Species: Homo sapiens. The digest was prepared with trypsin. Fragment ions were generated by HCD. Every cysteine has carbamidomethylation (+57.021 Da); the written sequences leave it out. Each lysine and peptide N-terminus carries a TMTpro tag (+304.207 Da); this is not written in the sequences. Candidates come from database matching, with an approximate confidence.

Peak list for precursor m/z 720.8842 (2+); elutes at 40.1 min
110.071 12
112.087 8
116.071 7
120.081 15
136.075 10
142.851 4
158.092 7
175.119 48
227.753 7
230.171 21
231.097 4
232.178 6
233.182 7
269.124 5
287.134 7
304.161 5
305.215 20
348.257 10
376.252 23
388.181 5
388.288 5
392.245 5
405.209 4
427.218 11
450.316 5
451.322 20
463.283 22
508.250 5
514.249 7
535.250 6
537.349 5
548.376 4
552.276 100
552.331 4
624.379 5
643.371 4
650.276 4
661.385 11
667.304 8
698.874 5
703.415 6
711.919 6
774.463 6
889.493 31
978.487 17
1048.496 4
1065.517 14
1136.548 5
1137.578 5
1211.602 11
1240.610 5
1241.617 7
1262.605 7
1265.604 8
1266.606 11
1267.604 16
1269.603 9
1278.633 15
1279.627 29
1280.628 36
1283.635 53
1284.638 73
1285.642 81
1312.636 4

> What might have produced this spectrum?
ASPTLDFTER 99%

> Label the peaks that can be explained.
m/z 112.087: immonium R-NH3
m/z 120.081: immonium F
m/z 158.092: y1-NH3
m/z 175.119: y1
m/z 287.134: y2-NH3
m/z 304.161: y2
m/z 305.215: cleaved tag
m/z 348.257: a1
m/z 376.252: b1
m/z 388.181: y3-NH3
m/z 405.209: y3
m/z 427.218: internal PTLD
m/z 463.283: b2
m/z 535.250: y4-NH3
m/z 552.276: y4
m/z 643.371: b4-H2O
m/z 650.276: y5-NH3
m/z 661.385: b4
m/z 667.304: y5
m/z 774.463: b5
m/z 889.493: b6
m/z 978.487: y8
m/z 1048.496: y9-NH3
m/z 1065.517: y9

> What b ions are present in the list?
b1, b2, b4, b5 and b6.